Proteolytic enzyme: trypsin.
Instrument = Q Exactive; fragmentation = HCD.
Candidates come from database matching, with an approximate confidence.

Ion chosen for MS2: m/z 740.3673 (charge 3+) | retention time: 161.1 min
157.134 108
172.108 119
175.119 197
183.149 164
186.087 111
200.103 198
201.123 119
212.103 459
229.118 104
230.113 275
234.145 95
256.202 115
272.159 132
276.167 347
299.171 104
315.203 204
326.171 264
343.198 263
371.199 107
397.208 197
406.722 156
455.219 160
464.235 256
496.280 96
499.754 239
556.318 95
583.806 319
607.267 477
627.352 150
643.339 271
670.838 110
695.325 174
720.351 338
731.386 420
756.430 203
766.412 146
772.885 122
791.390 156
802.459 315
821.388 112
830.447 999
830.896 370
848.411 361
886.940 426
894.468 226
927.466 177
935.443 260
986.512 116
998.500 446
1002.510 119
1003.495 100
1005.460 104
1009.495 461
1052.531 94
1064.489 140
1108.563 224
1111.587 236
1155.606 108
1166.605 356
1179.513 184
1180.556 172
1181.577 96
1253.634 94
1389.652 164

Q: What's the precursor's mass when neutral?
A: The expression (m/z − 1.00728) × 3 evaluates to 2218.080 Da.

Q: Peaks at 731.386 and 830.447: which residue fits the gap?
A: The gap amounts to 99.061; the matching residue is valine (V) at residue mass 99.068.

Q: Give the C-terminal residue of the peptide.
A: Residue: arginine (R).

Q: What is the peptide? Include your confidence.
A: VRVDFNVPLDDTGAITDDTR, probability 99%

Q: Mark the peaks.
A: {"175.12": "y1", "276.17": "y2", "607.27": "y5", "720.35": "y6", "791.39": "y7", "848.41": "y8", "1064.49": "y10", "1179.51": "y11", "1389.65": "y13", "695.33": "y13 2+", "731.39": "b6", "830.45": "b7", "1155.61": "b10", "406.72": "b7-H2O 2+", "802.46": "a7", "212.10": "internal TGA-H2O", "230.11": "internal TGA", "326.17": "internal PLD", "343.20": "internal TGAI"}